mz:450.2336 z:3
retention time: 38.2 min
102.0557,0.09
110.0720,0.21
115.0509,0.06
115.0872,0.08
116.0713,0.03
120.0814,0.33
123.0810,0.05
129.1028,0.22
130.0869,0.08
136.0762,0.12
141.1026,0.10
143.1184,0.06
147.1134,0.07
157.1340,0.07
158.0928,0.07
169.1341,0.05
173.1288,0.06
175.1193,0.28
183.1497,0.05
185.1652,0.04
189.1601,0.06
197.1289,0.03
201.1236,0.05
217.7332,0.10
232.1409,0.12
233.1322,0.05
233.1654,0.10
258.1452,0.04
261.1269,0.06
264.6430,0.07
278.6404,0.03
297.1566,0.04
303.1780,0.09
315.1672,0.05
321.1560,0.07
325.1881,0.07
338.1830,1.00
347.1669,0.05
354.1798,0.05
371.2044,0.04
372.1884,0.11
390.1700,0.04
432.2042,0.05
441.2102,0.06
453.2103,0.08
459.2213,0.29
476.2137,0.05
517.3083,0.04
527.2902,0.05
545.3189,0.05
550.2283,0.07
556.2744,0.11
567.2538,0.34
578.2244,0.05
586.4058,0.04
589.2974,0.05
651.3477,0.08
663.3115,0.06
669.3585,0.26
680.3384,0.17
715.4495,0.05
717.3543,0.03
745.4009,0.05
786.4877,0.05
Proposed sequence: K(gg)ESPLLNDYR (99%)
Modified residues: a diglycine remnant of ubiquitin on K1 | Calculated monoisotopic mass: 1347.6783 Da | Share of listed intensity explained: 51% | Observed mass: 1347.679 Da | Residues whose order the peaks leave open: K1-E2
Interpreted peaks:
| m/z | ion |
|---|---|
| 102.0557 | imm E |
| 136.0762 | imm Y |
| 158.0928 | y1-17 |
| 175.1193 | y1 |
| 278.6404 | b4(2+) |
| 321.1560 | y2-17 |
| 338.1830 | y2 |
| 354.1798 | b2-18 |
| 372.1884 | b2 |
| 441.2102 | b3-18 |
| 453.2103 | y3 |
| 459.2213 | b3 |
| 550.2283 | y4-17 |
| 556.2744 | b4 |
| 567.2538 | y4 |
| 651.3477 | b5-18 |
| 663.3115 | y5-17 |
| 669.3585 | b5 |
| 680.3384 | y5 |

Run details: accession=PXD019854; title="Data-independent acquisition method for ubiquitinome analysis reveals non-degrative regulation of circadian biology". The specimen is from Homo sapiens. The protein sample was treated with trypsin for digestion. Run on Q Exactive, fragmented with HCD.